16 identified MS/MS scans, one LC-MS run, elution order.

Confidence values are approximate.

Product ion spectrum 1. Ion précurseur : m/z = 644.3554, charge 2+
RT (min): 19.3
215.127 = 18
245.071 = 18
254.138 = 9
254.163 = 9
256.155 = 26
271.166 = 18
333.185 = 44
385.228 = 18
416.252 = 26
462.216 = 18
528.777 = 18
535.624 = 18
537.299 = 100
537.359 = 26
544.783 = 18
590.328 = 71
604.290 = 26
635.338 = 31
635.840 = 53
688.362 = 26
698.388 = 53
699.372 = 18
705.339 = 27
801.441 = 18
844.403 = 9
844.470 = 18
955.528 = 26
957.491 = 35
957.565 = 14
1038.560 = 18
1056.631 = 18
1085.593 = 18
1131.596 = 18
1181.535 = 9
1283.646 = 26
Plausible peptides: {"VDVIRDKETGR": "90%"}
Backbone bonds with an ion: 4 of 10
Annotation: {"333.185": "y3", "590.328": "y5", "705.339": "y6", "537.299": "y9++", "698.388": "b6", "955.528": "b8", "1038.560": "b9-H2O", "635.338": "parent-H2O++", "635.840": "parent-NH3++"}

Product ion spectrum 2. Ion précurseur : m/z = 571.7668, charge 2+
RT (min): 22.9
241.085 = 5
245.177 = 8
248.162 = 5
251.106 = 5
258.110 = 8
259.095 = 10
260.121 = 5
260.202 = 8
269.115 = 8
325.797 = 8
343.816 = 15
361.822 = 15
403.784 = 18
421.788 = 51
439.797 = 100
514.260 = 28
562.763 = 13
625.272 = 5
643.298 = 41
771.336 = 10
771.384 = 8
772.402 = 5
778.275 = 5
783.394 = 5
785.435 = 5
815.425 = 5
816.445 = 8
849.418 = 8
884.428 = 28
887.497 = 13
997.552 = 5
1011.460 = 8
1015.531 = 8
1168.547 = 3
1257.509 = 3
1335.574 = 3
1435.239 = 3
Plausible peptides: {"EELQEAHMR": "90%"}
Backbone bonds with an ion: 3 of 8
Annotation: {"514.260": "y4", "643.298": "y5", "884.428": "y7", "259.095": "b2", "241.085": "b2-H2O", "562.763": "parent-H2O++"}

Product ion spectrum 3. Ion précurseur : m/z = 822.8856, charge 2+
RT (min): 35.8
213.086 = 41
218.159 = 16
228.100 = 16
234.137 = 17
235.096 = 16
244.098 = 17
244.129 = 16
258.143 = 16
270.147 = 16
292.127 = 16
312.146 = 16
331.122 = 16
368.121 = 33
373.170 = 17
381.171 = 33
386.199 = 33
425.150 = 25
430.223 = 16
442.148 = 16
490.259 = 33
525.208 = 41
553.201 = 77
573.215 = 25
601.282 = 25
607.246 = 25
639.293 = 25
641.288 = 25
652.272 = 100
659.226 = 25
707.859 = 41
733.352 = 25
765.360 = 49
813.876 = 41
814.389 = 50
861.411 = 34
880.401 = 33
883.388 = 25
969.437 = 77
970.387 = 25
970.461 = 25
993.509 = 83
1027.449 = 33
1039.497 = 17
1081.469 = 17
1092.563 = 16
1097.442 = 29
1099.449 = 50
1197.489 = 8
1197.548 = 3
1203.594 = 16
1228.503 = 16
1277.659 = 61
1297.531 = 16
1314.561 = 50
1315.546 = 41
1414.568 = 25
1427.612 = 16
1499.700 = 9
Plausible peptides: {"DDHGQVLFDQSGQAK": "99%"}
Backbone bonds with an ion: 10 of 14
Annotation: {"490.259": "y5", "733.352": "y7", "880.401": "y8", "993.509": "y9", "1092.563": "y10", "1277.659": "y12", "707.859": "y13++", "368.121": "b3", "425.150": "b4", "553.201": "b5", "652.272": "b6", "765.360": "b7", "1027.449": "b9", "1427.612": "b13", "386.199": "y4-NH3", "601.282": "y6-NH3", "1203.594": "y11-NH3", "641.288": "b12-H2O++", "525.208": "a5", "813.876": "parent-H2O++"}

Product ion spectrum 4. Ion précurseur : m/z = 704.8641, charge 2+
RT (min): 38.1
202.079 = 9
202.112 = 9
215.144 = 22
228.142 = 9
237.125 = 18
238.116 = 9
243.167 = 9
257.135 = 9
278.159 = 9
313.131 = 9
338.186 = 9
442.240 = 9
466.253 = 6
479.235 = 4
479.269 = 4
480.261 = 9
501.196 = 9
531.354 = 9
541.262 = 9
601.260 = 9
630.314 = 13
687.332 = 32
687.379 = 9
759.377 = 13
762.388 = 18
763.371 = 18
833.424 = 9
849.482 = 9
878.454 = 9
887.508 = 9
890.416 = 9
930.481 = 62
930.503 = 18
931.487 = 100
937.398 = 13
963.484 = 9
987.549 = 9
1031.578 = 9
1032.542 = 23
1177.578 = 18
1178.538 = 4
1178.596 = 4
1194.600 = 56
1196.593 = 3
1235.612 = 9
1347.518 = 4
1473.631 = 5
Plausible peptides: {"TIYTPASTVHYR": "90%"}
Backbone bonds with an ion: 5 of 11
Annotation: {"338.186": "y2", "762.388": "y6", "833.424": "y7", "930.481": "y8", "1194.600": "y10", "1177.578": "y10-NH3"}

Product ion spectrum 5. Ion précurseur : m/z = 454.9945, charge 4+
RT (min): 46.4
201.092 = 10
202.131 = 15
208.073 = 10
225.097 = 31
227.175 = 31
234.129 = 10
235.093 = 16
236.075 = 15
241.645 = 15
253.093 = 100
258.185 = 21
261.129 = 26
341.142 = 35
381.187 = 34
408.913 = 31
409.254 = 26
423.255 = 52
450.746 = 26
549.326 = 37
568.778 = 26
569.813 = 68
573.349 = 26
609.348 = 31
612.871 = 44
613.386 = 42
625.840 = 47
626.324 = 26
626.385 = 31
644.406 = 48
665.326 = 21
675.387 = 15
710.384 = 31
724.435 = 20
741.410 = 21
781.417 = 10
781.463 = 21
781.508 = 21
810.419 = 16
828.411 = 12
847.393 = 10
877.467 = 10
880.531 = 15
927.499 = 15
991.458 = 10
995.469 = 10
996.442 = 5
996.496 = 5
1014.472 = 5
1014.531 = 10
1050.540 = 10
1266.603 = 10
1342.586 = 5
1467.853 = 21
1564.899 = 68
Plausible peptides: {"DHPGADPLRDVEVLRK": "90%"}
Backbone bonds with an ion: 5 of 15
Annotation: {"258.185": "y4++", "644.406": "y5", "612.871": "y10++", "408.913": "y10+++", "1467.853": "y13", "1564.899": "y14", "253.093": "b2", "225.097": "a2", "450.746": "parent-NH3++++", "341.142": "int. PGAD", "710.384": "int. PLRDVE"}

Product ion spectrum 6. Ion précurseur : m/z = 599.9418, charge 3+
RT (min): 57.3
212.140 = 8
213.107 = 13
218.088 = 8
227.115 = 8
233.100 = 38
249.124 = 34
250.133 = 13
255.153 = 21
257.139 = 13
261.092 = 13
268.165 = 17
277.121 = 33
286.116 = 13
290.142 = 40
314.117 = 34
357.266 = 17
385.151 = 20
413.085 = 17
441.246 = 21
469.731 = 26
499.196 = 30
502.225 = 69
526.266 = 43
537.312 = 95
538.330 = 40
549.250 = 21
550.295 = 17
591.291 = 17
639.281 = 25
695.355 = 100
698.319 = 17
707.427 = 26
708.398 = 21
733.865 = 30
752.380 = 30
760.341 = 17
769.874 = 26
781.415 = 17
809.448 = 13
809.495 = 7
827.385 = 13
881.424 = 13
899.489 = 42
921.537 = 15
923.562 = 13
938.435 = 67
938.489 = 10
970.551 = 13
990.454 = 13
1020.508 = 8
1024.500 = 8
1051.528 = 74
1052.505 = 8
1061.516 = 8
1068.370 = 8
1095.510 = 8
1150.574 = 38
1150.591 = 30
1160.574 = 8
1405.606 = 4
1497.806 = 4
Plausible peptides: {"EMAANMVIGELHPDDR": "90%"}
Backbone bonds with an ion: 10 of 15
Annotation: {"290.142": "y2", "502.225": "y4", "639.281": "y5", "752.380": "y6", "881.424": "y7", "938.435": "y8", "469.731": "y8++", "1051.528": "y9", "526.266": "y9++", "1150.591": "y10", "733.865": "y13++", "261.092": "b2", "314.117": "b3-H2O", "385.151": "b4-H2O", "499.196": "b5-H2O", "233.100": "a2"}

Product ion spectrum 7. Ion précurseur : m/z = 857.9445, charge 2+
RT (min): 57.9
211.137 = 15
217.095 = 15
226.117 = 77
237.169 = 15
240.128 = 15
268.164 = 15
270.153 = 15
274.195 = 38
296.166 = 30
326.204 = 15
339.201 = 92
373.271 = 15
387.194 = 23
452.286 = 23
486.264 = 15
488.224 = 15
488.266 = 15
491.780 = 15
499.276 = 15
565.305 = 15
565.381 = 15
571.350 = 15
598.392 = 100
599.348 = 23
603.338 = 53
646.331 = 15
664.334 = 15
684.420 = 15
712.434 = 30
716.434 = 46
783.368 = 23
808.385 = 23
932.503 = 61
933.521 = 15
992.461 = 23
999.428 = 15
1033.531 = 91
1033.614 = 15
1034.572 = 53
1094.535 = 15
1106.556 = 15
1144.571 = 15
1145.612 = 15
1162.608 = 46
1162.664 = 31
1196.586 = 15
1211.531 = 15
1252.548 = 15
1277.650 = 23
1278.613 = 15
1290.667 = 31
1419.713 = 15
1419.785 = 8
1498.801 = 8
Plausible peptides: {"(pyro)-QALEKETSELTVEVR": "90%"}
Backbone bonds with an ion: 6 of 14
Annotation: {"603.338": "y5", "716.434": "y6", "932.503": "y8", "1162.608": "y10", "1290.667": "y11", "1419.713": "y12", "296.166": "b3", "1144.571": "y10-H2O", "664.334": "b6-H2O", "1094.535": "b10-H2O", "1196.586": "b11-NH3", "268.164": "a3"}

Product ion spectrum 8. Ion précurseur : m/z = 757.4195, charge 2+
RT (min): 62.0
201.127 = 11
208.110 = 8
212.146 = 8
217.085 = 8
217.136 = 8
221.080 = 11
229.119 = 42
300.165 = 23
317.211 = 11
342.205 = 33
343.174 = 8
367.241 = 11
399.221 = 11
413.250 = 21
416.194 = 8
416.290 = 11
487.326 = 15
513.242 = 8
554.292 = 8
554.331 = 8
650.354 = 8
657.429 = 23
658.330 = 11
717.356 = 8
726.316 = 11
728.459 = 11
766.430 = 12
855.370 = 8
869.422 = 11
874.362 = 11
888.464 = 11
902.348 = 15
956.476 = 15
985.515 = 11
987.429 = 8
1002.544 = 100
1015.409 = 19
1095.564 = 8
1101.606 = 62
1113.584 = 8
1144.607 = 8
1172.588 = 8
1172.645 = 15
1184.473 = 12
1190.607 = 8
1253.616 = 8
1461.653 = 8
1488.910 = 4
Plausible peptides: {"LDLAVNC(cam)AGIAVAVK": "99%"}
Backbone bonds with an ion: 8 of 14
Annotation: {"416.290": "y4", "487.326": "y5", "657.429": "y7", "728.459": "y8", "1002.544": "y10", "1101.606": "y11", "1172.645": "y12", "229.119": "b2", "342.205": "b3", "985.515": "y10-NH3", "201.127": "a2"}

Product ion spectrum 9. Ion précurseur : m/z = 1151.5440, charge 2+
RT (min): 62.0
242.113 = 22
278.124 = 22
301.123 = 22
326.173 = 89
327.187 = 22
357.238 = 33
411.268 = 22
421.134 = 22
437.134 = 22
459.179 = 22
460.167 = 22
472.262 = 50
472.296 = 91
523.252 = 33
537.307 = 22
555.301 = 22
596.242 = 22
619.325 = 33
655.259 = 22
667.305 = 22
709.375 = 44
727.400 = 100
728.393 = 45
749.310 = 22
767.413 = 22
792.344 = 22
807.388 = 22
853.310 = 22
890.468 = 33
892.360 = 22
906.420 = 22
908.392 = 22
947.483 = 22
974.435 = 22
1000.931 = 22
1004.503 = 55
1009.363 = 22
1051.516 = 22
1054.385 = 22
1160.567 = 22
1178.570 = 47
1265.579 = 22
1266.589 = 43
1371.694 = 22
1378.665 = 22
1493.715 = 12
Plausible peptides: {"LGIYGDM(ox)GTLTC(cam)GGYPGTPLDK": "90%"}
Backbone bonds with an ion: 6 of 21
Annotation: {"727.400": "y7", "890.468": "y8", "947.483": "y9", "1004.503": "y10", "1265.579": "y12", "1378.665": "y13", "1000.931": "y19-H2O++", "326.173": "int. PLD"}

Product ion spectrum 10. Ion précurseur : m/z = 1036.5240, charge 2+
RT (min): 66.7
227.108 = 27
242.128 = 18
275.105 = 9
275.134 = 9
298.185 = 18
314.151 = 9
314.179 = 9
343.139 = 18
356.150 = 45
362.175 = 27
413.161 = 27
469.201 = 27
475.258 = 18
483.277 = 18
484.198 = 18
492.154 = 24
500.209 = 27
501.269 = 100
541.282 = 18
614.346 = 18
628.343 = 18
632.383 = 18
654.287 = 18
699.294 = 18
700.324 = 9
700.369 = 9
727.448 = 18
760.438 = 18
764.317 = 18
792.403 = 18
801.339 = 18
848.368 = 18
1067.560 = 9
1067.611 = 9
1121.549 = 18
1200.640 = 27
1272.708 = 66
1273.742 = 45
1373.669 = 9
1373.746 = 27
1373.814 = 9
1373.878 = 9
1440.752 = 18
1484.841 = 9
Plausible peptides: {"SPEEGAQTPTYLALLPEGAK": "90%"}
Backbone bonds with an ion: 5 of 19
Annotation: {"501.269": "y5", "614.346": "y6", "727.448": "y7", "1272.708": "y12", "1373.746": "y13", "699.294": "b7", "628.343": "y12-NH3++", "484.198": "int. PEEGA"}

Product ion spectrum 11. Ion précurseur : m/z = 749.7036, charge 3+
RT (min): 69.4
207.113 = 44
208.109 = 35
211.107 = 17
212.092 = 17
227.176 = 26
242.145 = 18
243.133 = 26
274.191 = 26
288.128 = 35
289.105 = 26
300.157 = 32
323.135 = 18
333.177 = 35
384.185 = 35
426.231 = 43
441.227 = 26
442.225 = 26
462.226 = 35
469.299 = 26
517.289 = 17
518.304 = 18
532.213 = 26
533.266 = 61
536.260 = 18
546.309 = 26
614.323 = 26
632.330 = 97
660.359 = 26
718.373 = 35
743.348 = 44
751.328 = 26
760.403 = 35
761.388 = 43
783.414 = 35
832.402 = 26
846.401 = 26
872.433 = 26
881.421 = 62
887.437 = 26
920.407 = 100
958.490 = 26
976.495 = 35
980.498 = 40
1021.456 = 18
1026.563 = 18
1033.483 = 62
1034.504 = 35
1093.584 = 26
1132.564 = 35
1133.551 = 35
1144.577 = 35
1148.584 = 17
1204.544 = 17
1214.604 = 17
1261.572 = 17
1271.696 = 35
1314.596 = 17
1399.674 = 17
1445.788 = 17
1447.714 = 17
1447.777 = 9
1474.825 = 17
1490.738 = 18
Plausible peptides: {"SFPTINPATGEVIC(cam)QVAEADK": "90%"}
Backbone bonds with an ion: 9 of 20
Annotation: {"333.177": "y3", "462.226": "y4", "533.266": "y5", "632.330": "y6", "920.407": "y8", "1033.483": "y9", "1132.564": "y10", "1490.738": "y14", "958.490": "y18++", "1214.604": "b12", "614.323": "y6-H2O", "743.348": "y7-NH3", "207.113": "a2", "300.157": "int. VAE"}

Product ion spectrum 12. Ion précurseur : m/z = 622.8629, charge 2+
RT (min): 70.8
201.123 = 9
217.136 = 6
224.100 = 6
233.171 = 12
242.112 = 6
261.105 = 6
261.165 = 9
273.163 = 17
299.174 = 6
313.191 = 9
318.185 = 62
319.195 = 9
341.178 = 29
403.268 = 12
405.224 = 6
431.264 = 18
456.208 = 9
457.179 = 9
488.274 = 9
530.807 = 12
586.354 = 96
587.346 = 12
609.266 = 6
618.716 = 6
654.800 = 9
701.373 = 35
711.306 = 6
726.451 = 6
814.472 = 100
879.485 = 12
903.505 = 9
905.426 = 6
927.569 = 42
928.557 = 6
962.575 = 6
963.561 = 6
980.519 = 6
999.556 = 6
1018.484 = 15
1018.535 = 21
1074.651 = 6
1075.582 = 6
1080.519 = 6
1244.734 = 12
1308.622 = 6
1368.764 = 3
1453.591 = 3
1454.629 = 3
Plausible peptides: {"GLFIIDPSGVVK": "90%"}
Backbone bonds with an ion: 5 of 11
Annotation: {"586.354": "y6", "701.373": "y7", "814.472": "y8", "927.569": "y9", "318.185": "b3", "431.264": "b4", "999.556": "b10", "1244.734": "parent", "242.112": "int. PSG"}

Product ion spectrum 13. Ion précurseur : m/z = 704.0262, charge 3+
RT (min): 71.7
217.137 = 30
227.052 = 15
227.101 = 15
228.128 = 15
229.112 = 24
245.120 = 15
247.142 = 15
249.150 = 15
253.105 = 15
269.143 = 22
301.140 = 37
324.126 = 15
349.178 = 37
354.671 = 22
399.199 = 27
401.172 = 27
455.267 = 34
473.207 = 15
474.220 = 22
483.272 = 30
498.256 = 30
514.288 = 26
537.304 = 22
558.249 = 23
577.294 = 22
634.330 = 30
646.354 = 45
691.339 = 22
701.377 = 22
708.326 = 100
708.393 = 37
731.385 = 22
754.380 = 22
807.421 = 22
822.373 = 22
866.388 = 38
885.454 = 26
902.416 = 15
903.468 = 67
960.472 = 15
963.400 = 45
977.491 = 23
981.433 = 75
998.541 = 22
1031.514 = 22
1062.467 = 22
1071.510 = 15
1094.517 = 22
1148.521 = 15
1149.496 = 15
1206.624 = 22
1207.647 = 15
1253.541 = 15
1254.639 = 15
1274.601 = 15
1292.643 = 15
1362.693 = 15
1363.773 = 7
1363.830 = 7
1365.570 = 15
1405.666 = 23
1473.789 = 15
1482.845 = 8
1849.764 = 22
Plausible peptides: {"VFVHYVGTLLDGTPFDSSR": "90%"}
Backbone bonds with an ion: 8 of 18
Annotation: {"349.178": "y3", "708.326": "y6", "354.671": "y6++", "866.388": "y8", "981.433": "y9", "1094.517": "y10", "247.142": "b2", "483.272": "b4", "903.468": "b8", "245.120": "y2-NH3", "963.400": "y9-H2O", "885.454": "b8-H2O", "998.541": "b9-H2O"}

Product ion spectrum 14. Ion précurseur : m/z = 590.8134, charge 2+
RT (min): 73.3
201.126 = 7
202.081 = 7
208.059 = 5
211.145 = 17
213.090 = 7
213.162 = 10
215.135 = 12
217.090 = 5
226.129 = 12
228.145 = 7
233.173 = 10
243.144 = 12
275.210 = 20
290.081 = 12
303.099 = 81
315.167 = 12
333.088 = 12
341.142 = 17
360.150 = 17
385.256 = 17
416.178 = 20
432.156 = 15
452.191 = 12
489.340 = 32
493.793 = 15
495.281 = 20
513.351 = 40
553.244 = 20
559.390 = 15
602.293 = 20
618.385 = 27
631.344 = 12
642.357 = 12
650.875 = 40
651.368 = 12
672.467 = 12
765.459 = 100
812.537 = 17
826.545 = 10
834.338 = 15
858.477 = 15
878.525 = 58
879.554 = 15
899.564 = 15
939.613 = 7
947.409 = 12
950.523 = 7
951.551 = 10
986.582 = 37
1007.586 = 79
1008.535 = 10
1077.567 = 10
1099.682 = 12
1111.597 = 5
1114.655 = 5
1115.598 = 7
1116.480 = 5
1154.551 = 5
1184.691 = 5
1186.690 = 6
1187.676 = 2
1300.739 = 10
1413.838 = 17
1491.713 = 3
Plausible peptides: {"(ac)-MELFETLKK": "90%"}
Backbone bonds with an ion: 6 of 8
Annotation: {"275.210": "y2", "489.340": "y4", "618.385": "y5", "765.459": "y6", "878.525": "y7", "1007.586": "y8", "303.099": "b2", "416.178": "b3", "495.281": "y8-H2O++"}

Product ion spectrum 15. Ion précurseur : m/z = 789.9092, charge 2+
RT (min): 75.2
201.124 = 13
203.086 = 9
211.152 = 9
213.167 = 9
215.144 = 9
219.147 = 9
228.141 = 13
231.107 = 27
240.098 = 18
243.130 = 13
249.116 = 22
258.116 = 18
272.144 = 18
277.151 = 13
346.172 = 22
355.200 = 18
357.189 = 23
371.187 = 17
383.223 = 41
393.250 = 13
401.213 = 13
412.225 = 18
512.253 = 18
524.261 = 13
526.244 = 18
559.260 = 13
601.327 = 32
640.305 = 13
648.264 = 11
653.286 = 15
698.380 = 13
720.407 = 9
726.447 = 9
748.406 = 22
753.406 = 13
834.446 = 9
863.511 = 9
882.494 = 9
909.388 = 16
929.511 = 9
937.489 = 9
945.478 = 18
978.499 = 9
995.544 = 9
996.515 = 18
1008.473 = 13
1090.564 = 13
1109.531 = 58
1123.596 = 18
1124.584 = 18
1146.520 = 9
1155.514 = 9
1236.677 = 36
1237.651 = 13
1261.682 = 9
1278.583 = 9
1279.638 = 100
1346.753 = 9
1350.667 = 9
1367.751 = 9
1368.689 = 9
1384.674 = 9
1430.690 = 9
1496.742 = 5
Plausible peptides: {"LWGLTEMFPDTLR": "90%"}
Backbone bonds with an ion: 6 of 12
Annotation: {"601.327": "y5", "748.406": "y6", "1008.473": "y8", "1109.531": "y9", "1279.638": "y11", "357.189": "b3"}

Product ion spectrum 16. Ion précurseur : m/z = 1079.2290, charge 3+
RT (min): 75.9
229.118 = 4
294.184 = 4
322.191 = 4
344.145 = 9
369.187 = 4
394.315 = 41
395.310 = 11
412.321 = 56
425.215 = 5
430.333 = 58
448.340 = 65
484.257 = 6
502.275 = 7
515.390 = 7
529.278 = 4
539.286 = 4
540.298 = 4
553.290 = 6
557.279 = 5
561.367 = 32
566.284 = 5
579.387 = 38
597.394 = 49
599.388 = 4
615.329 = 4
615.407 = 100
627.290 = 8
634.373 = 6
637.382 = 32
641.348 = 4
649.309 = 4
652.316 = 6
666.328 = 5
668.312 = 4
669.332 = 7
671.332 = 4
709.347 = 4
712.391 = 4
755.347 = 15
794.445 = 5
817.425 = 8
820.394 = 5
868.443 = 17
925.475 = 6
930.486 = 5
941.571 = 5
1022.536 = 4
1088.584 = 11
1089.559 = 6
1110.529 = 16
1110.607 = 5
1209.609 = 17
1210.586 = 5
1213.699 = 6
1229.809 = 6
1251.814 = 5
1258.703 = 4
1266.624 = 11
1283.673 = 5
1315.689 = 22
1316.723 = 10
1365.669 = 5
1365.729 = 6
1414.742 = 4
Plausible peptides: {"HGSTIMGAIGNAVGVIDDLVGGLSALSDLHAFK": "90%"}
Backbone bonds with an ion: 15 of 32
Annotation: {"294.184": "y2", "502.275": "y4", "817.425": "y7", "930.486": "y8", "1088.584": "y10", "1258.703": "y12", "1315.689": "y13", "1414.742": "y14", "627.290": "b6", "755.347": "b8", "868.443": "b9", "1110.529": "b12", "1209.609": "b13", "1266.624": "b14", "1365.669": "b15", "712.391": "y6-H2O"}

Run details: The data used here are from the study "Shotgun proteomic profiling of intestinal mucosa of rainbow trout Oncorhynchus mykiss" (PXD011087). Organism: Oncorhynchus mykiss. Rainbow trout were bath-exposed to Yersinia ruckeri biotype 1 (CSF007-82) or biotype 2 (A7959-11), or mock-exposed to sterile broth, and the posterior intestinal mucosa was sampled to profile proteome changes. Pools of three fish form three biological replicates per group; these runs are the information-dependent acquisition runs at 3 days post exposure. Posterior intestinal mucosa scraped, pooled from 3 fish, lysed in urea/thiourea/CHAPS buffer, FASP digestion with trypsin/Lys-C, iRT peptides spiked; microflow C18 LC on TripleTOF 5600+, information-dependent acquisition (Top-40) for library, SWATH for quantification. Sample details: material: posterior intestinal mucosa; treatment: Yersinia ruckeri biotype 1 (CSF007-82) bath exposure; time: 3 days post exposure; extract: FASP tryptic digest. Proteins were cut into peptides with trypsin. Data acquired on TripleTOF 5600.